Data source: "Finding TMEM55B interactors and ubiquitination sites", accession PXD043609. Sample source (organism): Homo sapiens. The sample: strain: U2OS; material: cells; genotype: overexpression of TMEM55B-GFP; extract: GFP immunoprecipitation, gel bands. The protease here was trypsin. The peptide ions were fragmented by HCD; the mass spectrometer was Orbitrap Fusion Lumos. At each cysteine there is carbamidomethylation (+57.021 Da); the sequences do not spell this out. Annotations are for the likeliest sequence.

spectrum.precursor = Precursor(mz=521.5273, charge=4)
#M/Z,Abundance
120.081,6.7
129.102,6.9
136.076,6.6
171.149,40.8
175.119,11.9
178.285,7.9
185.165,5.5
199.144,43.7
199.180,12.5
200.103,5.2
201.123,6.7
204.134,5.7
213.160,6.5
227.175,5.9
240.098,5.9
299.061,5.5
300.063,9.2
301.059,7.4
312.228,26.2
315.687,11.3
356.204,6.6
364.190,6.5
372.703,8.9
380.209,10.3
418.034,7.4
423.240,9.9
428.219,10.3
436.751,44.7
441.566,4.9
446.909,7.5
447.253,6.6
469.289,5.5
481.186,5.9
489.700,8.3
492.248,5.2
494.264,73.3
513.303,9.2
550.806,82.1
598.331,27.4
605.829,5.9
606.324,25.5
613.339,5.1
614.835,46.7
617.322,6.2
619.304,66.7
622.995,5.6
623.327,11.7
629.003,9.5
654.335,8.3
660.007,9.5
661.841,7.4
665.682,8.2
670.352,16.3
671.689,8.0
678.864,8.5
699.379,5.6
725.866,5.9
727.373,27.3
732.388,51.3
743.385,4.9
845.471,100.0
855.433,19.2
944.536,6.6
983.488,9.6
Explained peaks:
- 175.119: y1
- 200.103: b2
- 315.687: y5 2+
- 356.204: b3
- 364.190: b6 2+
- 380.209: y6 2+
- 428.219: b7 2+
- 436.751: y7 2+
- 469.289: b4
- 492.248: b8 2+
- 494.264: y8 2+
- 550.806: y9 2+
- 598.331: b5
- 605.829: y10-H2O 2+
- 606.324: y10-NH3 2+
- 613.339: y5-NH3
- 614.835: y10 2+
- 654.335: b11-NH3 2+
- 670.352: y11-NH3 2+
- 678.864: y11 2+
- 699.379: a6
- 727.373: b6
- 743.385: y12 2+
- 855.433: b7
- 983.488: b8
Best match: AQRLEEQQLDIEGELRR [0.99]
Molecular formula: C86H147N29O31
Mass error: -0.8 ppm
Intensity explained: 46%
Residues whose order the peaks leave open: A1-Q2, G13-R16